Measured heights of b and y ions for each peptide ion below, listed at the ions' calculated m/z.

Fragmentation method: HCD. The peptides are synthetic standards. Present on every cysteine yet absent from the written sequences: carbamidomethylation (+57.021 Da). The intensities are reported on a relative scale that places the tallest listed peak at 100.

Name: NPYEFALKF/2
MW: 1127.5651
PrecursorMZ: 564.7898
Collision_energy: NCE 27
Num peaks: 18
166.086 28 y1
212.103 13 b2
294.181 46 y2
375.166 17 b3
407.265 13 y3
459.242 7 y7(2+)
478.302 23 y4
482.250 4 b8(2+)
504.209 14 b4
507.768 100 y8(2+)
625.371 53 y5
651.277 6 b5
722.314 30 b6
754.413 41 y6
835.398 19 b7
917.477 35 y7
963.493 3 b8
1014.529 7 y8

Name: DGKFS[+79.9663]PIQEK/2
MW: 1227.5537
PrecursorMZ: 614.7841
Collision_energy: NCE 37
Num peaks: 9
147.113 12 y1
173.056 1 b2
276.155 6 y2
301.151 3 b3
404.214 10 y3
448.219 6 b4
614.351 100 y5
781.349 1 y6
928.418 2 y7

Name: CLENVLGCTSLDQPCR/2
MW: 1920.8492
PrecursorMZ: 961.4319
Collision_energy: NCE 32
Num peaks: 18
175.119 7 y1
274.122 33 b2
403.165 27 b3
432.202 40 y3
517.208 23 b4
560.261 48 y4
616.276 28 b5
675.288 12 y5
729.360 6 b6
788.372 6 y6
875.404 18 y7
976.452 18 y8
1136.482 19 y9
1193.504 100 y10
1306.588 80 y11
1405.656 13 y12
1519.699 14 y13
1648.742 8 y14

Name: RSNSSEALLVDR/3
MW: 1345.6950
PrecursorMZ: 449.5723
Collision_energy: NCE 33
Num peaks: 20
175.119 47 y1
223.111 2 b4(2+)
244.140 2 b2
251.653 4 y4(2+)
290.146 17 y2
308.195 1 y5(2+)
331.149 2 b6(2+)
358.183 7 b3
366.667 3 b7(2+)
389.214 79 y3
445.215 17 b4
502.298 100 y4
532.247 18 b5
615.382 37 y5
661.290 80 b6
686.420 25 y6
732.327 66 b7
815.462 7 y7
845.411 25 b8
958.495 1 b9

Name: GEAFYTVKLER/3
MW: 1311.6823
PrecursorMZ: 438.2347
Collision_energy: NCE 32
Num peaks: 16
175.119 46 y1
187.071 99 b2
258.108 10 b3
273.174 13 y4(2+)
304.162 14 y2
322.708 12 y5(2+)
373.232 53 y6(2+)
417.246 53 y3
454.764 95 y7(2+)
528.298 44 y8(2+)
545.341 97 y4
563.816 34 y9(2+)
644.409 65 y5
745.457 100 y6
908.520 63 y7
1055.588 3 y8

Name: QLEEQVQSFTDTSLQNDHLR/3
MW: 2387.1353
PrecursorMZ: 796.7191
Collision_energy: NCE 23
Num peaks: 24
175.119 6 y1
242.150 26 b2
371.193 10 b3
425.262 6 y3
500.235 13 b4
542.281 6 y9(2+)
599.794 6 y10(2+)
628.294 6 b5
650.318 16 y11(2+)
654.332 10 y5
723.852 19 y12(2+)
727.362 6 b6
767.368 68 y13(2+)
782.390 13 y6
831.398 100 y14(2+)
855.421 3 b7
880.932 61 y15(2+)
895.474 6 y7
944.961 35 y16(2+)
982.506 6 y8
1009.482 29 y17(2+)
1074.004 55 y18(2+)
1083.554 3 y9
1198.581 3 y10